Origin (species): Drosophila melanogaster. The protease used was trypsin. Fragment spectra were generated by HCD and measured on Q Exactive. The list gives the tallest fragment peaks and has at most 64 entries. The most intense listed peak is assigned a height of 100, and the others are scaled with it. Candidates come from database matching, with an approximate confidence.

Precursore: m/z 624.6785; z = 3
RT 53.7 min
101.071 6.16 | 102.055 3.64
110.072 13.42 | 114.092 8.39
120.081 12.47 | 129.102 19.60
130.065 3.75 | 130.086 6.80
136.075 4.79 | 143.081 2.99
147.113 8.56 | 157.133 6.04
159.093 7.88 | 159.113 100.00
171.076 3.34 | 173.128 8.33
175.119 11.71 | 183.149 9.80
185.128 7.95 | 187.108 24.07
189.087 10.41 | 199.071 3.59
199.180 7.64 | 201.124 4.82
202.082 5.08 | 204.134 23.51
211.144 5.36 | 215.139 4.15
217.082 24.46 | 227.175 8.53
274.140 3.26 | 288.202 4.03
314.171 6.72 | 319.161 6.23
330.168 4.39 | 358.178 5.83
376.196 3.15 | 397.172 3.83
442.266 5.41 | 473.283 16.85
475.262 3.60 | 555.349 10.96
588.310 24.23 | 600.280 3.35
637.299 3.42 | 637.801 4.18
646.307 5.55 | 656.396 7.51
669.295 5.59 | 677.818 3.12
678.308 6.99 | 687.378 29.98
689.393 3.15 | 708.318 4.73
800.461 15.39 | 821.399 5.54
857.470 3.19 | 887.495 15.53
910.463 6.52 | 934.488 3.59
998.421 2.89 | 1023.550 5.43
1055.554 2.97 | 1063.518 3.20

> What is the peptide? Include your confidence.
{"KAELITSNQSLVDNAIR": "very strong"}

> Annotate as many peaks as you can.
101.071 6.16 Imm-Q | 102.055 3.64 Imm-E
110.072 13.42 n/a | 114.092 8.39 n/a
120.081 12.47 n/a | 129.102 19.60 n/a
130.065 3.75 n/a | 130.086 6.80 n/a
136.075 4.79 n/a | 143.081 2.99 n/a
147.113 8.56 n/a | 157.133 6.04 n/a
159.093 7.88 n/a | 159.113 100.00 n/a
171.076 3.34 n/a | 173.128 8.33 n/a
175.119 11.71 y1 | 183.149 9.80 n/a
185.128 7.95 n/a | 187.108 24.07 n/a
189.087 10.41 n/a | 199.071 3.59 n/a
199.180 7.64 n/a | 201.124 4.82 n/a
202.082 5.08 n/a | 204.134 23.51 n/a
211.144 5.36 n/a | 215.139 4.15 n/a
217.082 24.46 n/a | 227.175 8.53 n/a
274.140 3.26 n/a | 288.202 4.03 y2
314.171 6.72 internal AEL | 319.161 6.23 n/a
330.168 4.39 n/a | 358.178 5.83 n/a
376.196 3.15 n/a | 397.172 3.83 n/a
442.266 5.41 b4 | 473.283 16.85 y4
475.262 3.60 n/a | 555.349 10.96 b5
588.310 24.23 y5 | 600.280 3.35 n/a
637.299 3.42 n/a | 637.801 4.18 n/a
646.307 5.55 n/a | 656.396 7.51 b6
669.295 5.59 n/a | 677.818 3.12 n/a
678.308 6.99 n/a | 687.378 29.98 y6
689.393 3.15 n/a | 708.318 4.73 n/a
800.461 15.39 y7 | 821.399 5.54 n/a
857.470 3.19 b8 | 887.495 15.53 y8
910.463 6.52 n/a | 934.488 3.59 n/a
998.421 2.89 n/a | 1023.550 5.43 n/a
1055.554 2.97 n/a | 1063.518 3.20 n/a

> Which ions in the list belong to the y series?
y1, y2, y4, y5, y6, y7 and y8.

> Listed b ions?
b4, b5, b6 and b8.